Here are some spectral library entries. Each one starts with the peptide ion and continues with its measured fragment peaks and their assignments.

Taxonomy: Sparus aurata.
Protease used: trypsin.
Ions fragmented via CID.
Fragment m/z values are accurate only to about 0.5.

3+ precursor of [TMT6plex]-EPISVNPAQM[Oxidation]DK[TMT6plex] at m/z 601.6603
(297.2, 5)
(369.2, 3)
(374.7, 4)
(376.4, 9) = y1
(383.7, 12) = y4^2+
(458.7, 5)
(459.4, 6)
(468.0, 100) = y6^2+
(468.9, 3)
(483.7, 8) = b7^2+
(484.4, 3)
(491.5, 17) = y2
(511.1, 4)
(519.4, 23) = b8^2+
(524.8, 15) = y7^2+
(525.4, 7)
(569.4, 7) = b3
(574.7, 6)
(580.6, 5)
(583.2, 12) = b9^2+
(583.9, 5)
(590.6, 5)
(595.9, 7) = precursor-H2O^3+
(637.5, 3)
(638.3, 22) = y3
(639.5, 6) = y3 M+1
(656.8, 26) = b10^2+
(657.5, 20)
(714.2, 3)
(715.0, 3)
(755.5, 12) = b5
(756.5, 4) = b5 M+1
(766.3, 16) = y4
(767.5, 6) = y4 M+1
(869.4, 52) = b6
(870.5, 17) = b6 M+1
(934.4, 8) = y6
(935.5, 3) = y6 M+1
(1037.6, 7) = b8
(1038.6, 3) = b8 M+1
Reliability: 99%

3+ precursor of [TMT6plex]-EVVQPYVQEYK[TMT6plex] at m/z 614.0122
(258.0, 5)
(375.5, 7)
(376.4, 39) = y1
(389.8, 8)
(398.7, 13) = y4^2+
(448.1, 7)
(459.2, 4)
(473.2, 15) = b6^2+
(476.3, 6)
(500.5, 3)
(521.6, 3)
(522.8, 77) = b7^2+
(538.7, 6)
(539.4, 50) = y2
(557.5, 4) = b3
(569.1, 4)
(578.4, 9) = y7^2+
(581.0, 6)
(586.6, 19) = b8^2+
(590.7, 4)
(595.4, 5)
(604.3, 23)
(605.1, 20)
(607.0, 4)
(651.4, 100) = b9^2+
(667.7, 4)
(668.6, 20) = y3
(685.4, 33) = b4
(700.4, 8)
(718.7, 5)
(732.7, 84) = b10^2+ or y10-H2O^2+
(733.4, 5)
(750.4, 5)
(796.5, 18) = y4
(895.4, 4)
(920.6, 5)
(945.6, 12) = b6
(1044.5, 37) = b7
(1068.5, 3)
(1070.7, 6)
Reliability: 99%